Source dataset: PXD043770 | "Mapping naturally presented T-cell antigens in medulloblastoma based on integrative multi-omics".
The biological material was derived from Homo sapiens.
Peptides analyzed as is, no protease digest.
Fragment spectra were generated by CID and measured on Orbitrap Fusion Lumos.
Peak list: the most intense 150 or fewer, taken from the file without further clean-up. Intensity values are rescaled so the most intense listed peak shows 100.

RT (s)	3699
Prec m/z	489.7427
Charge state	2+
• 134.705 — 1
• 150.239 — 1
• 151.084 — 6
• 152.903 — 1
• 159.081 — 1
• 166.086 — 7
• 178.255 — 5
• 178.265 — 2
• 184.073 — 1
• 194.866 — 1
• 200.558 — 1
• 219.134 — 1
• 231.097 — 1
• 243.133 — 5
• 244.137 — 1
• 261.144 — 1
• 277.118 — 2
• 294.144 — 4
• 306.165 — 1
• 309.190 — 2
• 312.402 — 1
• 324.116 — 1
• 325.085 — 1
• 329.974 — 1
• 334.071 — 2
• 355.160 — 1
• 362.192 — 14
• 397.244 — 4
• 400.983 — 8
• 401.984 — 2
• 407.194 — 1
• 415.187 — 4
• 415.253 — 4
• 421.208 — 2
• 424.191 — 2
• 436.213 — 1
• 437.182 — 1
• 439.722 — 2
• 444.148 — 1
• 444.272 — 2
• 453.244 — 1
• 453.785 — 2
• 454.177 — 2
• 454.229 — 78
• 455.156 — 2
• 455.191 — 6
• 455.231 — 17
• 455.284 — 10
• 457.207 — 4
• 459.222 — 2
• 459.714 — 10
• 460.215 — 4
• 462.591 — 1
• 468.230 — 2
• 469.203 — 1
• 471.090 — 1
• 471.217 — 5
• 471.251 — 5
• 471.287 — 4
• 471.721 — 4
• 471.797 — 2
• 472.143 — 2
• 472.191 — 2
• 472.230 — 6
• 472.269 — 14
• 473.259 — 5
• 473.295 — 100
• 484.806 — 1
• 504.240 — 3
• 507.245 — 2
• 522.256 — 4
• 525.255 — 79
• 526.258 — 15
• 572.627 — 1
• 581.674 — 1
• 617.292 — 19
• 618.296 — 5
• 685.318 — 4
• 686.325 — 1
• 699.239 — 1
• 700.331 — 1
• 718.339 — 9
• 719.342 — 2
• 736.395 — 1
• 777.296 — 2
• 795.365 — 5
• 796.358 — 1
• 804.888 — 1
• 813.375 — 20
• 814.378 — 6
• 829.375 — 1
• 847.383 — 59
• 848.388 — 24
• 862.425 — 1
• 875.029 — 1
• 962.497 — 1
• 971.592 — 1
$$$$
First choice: APDAVYTEL [0.99]
PTMs: none; Elemental formula: C44H67N9O16; Calculated monoisotopic mass: 977.4706 Da; Precursor mass error: +0.3 ppm; Share of listed intensity explained: 51%; Protein match: FXYD domain-containing ion transport regulator 5 (FXYD5, Q96DB9); Protein positions: 46-54
Peak identities: 151.08 b2-H2O, 231.10 internal-TE, 243.13 y2-H2O, 244.14 y2-H2O M+1, 261.14 y2, 355.16 b4, 362.19 y3, 454.23 b5, 455.23 b5 M+1, 507.25 y4-H2O, 525.26 y4, 526.26 y4 M+1, 617.29 b6, 618.30 b6 M+1, 700.33 b7-H2O, 718.34 b7, 719.34 b7 M+1, 829.38 b8-H2O, 847.38 b8, 848.39 b8 M+1